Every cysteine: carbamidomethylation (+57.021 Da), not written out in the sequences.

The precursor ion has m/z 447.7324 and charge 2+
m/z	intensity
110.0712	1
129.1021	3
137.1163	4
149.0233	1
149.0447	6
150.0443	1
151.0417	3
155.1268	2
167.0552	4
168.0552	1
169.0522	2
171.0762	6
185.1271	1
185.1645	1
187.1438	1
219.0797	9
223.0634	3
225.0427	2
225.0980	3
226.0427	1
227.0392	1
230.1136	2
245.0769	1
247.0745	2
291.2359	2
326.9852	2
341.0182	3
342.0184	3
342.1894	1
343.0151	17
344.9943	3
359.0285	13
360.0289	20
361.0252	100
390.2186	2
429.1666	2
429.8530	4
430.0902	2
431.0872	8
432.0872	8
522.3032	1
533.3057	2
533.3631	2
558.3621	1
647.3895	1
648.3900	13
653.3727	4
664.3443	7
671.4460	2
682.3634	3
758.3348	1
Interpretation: DMDELK(+8)K(+8)
Reliability: fair, 80%
Peak annotations:
137.1163 → y1-H2O
155.1268 → y1
219.0797 → a2
247.0745 → b2
291.2359 → y2
390.2186 → y6²⁺
533.3631 → y4
648.3900 → y5

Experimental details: Species of origin: Homo sapiens. Proteolytic enzyme: trypsin. Measured on Orbitrap Fusion Lumos. Note that fragments of known charge are reported as if singly charged.